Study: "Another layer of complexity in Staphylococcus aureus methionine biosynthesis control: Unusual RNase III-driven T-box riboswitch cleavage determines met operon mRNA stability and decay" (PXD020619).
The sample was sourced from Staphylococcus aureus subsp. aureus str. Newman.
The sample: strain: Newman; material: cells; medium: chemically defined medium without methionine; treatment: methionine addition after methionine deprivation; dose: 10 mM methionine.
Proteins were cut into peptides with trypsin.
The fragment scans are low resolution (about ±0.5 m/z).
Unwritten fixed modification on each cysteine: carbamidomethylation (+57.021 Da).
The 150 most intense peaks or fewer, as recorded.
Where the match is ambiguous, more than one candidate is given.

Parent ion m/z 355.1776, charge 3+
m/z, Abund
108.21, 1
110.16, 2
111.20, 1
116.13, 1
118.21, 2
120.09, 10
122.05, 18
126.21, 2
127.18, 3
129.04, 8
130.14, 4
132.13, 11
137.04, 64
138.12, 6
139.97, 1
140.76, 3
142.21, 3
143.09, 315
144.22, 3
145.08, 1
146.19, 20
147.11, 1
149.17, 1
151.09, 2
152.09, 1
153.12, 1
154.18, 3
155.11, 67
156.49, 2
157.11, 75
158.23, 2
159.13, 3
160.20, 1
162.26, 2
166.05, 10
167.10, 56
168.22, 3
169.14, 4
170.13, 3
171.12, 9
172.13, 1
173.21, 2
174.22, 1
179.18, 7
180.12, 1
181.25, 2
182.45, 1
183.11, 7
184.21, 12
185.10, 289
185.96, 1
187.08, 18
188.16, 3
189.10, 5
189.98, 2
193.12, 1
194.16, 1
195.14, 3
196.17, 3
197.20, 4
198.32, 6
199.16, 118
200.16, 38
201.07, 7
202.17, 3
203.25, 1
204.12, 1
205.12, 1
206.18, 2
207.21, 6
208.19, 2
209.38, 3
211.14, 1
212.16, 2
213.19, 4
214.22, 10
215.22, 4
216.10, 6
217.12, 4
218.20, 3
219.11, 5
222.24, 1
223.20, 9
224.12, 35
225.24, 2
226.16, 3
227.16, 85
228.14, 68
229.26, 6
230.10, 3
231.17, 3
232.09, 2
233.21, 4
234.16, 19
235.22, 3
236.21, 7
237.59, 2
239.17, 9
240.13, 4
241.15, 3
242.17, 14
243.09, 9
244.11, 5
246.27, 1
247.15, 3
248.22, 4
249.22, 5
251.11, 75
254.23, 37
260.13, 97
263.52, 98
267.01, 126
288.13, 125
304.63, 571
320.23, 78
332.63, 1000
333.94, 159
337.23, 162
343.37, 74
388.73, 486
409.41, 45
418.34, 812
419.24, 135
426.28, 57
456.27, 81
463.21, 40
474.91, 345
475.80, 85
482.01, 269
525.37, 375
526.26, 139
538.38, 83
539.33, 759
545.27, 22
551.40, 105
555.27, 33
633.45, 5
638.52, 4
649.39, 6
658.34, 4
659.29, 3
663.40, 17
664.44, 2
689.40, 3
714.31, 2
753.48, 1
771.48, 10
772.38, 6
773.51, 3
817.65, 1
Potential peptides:
  TWIHPDER[Label:13C(6)15N(4)] (99%)
Molecular formula: C41[13C]6H68N10[15N]4O14
Precursor error: -1.2 ppm
Share of listed intensity explained: 31%
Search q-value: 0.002
From protein: 2-succinyl-5-enolpyruvyl-6-hydroxy-3-cyclohexene-1-carboxylate synthase (menD, A6QFQ3)
Location: 50-57
Organism: Staphylococcus aureus
Neutral mass: 1062.511 Da
Fragment annotation:
* 185.10 = y1
* 263.52 = y4^2
* 332.63 = y5^2
* 388.73 = y6^2
* 482.01 = y7^2
* 288.13 = b2
* 538.38 = b4
* 167.10 = y1-18
* 260.13 = a2